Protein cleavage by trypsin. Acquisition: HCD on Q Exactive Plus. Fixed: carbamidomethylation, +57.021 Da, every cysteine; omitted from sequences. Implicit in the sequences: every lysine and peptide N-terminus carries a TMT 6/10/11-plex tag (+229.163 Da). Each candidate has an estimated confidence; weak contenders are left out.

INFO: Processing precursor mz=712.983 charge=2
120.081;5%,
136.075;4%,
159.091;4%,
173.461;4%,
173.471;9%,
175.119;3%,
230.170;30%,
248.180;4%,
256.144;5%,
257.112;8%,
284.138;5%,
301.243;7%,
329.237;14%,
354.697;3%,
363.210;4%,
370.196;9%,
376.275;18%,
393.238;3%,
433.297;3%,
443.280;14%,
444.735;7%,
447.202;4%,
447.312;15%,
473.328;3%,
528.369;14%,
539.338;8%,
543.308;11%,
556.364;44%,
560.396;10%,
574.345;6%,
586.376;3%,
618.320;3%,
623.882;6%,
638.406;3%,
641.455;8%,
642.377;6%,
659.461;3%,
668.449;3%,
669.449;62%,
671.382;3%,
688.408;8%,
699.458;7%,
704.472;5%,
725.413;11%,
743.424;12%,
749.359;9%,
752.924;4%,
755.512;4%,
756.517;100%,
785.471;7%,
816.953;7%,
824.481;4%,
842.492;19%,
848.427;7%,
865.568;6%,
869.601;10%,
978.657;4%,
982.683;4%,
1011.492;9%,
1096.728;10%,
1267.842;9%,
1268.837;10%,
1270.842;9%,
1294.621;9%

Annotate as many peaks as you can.
376.275  y1 +K
447.312  y2 +A
560.396  y3 +I
659.461  y4 +V
756.517  y5 +P
869.601  y6 +I
982.683  y7 +L
1096.728  y8 +N
329.237  b1 +V
443.280  b2 +N
556.364  b3 +L
669.449  b4 +I
865.568  b6 +PV
978.657  b7 +I
641.455  y4-H2O
539.338  b3-NH3
301.243  a1
528.369  a3
704.472  p-NH3(2+)
230.170  whole tag

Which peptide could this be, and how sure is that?
VNLIPVIAK
Confidence: very strong, 99%
Further peaks fit a co-eluting peptide: AGANVTVPWYVMTSGPTR, charge 3, m/z 712.71; its peaks: y1 175.119, b4 543.308, y6 618.320, b5 642.377, b6 743.424, y7 749.359, b7 842.492, y8 848.427, y9 1011.492, y11 1294.621